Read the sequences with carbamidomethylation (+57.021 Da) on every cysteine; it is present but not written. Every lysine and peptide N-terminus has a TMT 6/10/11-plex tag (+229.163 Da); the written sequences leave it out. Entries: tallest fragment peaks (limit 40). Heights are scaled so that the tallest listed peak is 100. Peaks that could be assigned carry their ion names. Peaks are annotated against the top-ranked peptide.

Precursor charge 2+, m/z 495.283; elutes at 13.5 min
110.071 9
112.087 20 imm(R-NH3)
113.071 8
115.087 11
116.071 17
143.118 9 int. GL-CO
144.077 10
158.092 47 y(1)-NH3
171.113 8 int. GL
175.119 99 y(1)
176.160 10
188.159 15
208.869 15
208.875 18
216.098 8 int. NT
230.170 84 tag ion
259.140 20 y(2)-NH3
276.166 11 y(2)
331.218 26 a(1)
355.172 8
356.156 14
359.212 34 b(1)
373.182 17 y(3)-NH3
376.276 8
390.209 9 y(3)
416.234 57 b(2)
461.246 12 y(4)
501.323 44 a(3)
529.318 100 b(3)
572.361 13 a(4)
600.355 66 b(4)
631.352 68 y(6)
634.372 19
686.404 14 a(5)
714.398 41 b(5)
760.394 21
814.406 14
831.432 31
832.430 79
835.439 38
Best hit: EGLANTR
Confidence: firm
PTMs: only the fixed ones
Elemental formula: C38[13C]4H73N12[15N]O14
Bonds covered: 6 of 6
Observed mass: 988.551 Da
Order not shown by the fragments: none

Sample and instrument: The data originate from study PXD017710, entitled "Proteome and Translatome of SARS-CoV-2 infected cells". Taxonomy: Homo sapiens. The sample: run type: fraction series; material: cells; fraction: 2. The protease used was trypsin. Spectra were acquired by HCD fragmentation; the instrument was Q Exactive HF.